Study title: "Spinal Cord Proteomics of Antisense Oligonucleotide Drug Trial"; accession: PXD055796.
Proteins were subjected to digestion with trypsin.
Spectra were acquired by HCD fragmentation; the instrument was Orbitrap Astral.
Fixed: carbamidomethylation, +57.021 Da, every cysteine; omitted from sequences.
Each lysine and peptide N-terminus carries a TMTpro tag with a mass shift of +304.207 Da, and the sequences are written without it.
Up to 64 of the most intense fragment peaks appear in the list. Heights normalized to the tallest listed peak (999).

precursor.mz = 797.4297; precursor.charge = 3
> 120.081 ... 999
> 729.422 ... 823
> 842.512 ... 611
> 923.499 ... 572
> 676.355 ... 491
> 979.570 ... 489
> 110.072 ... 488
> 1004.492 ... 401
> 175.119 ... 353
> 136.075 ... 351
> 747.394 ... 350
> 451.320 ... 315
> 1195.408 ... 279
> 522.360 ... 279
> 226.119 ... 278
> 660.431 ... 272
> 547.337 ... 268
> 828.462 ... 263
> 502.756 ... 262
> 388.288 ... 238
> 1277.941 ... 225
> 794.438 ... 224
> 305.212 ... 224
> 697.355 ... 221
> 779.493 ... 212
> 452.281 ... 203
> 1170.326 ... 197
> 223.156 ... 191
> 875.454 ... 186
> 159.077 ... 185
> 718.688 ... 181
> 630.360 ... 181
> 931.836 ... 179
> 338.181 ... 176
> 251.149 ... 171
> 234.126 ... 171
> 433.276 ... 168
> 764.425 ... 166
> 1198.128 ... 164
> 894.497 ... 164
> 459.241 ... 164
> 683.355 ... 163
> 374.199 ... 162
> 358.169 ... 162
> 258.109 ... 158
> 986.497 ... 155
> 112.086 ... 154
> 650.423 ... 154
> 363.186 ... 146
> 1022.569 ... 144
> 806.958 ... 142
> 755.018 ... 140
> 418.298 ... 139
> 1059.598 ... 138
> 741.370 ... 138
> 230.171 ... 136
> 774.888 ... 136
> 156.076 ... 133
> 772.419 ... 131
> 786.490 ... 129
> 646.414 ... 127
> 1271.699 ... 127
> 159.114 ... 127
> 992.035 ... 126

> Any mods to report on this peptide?
Modifications to report: none.

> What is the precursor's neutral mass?
By the relation M = (m/z − 1.00728) × 3, M is 2389.267 Da.

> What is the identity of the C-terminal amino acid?
R = arginine.

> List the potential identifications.
QQDAQEFFLHLVNLVER - 99%

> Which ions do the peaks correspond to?
m/z 175.12: y1
m/z 630.36: y5
m/z 729.42: y6
m/z 842.51: y7
m/z 979.57: y8
m/z 433.28: b1
m/z 676.36: b3
m/z 747.39: b4
m/z 875.45: b5
m/z 1004.49: b6
m/z 774.89: b10^2+
m/z 986.50: b6-H2O
m/z 110.07: Imm-H
m/z 112.09: Imm-R-NH3
m/z 120.08: Imm-F
m/z 305.21: cleaved tag

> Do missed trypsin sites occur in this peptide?
No, none.

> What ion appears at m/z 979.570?
The ion y8 gives the peak at m/z 979.570; it corresponds to the last 8 residues (HLVNLVER), charge 1+.